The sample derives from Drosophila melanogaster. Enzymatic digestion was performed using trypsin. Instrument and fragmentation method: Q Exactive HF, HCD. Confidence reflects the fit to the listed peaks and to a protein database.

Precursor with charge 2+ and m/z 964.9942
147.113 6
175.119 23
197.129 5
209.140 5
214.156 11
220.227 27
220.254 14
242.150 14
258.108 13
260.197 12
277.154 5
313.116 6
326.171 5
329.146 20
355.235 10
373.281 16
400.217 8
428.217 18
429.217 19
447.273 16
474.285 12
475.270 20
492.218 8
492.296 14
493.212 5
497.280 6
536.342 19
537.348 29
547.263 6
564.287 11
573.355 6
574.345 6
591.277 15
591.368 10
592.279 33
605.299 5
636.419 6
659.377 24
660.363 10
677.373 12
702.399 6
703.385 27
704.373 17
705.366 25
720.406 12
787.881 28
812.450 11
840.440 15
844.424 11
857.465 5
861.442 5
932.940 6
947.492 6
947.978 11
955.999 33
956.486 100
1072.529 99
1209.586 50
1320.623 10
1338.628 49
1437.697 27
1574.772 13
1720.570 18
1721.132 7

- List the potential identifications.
  QLLHVEHPNSDEILER (confidence 99%)

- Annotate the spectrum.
  y1 (175.12), y5 (659.38), y7 (861.44), y9 (1072.53), y10 (1209.59), y10++ (605.30), y11 (1338.63), y12 (1437.70), y13 (1574.77), y13++ (787.88), y14++ (844.42), b2 (242.15), b3 (355.24), b4 (492.30), b5 (591.37), b6 (720.41), b7 (857.47), y3-NH3 (400.22), y11-H2O (1320.62), b4-H2O (474.29), b4-NH3 (475.27), b5-H2O (573.36), b5-NH3 (574.35), b6-H2O (702.40), b6-NH3 (703.39), b7-NH3 (840.44), a2 (214.16), precursor-H2O++ (956.00), precursor-NH3++ (956.49)

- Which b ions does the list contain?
  b2, b3, b4, b5, b6 and b7.

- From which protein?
  Spectrin beta chain (beta-Spec, Q00963), residues 911 to 926.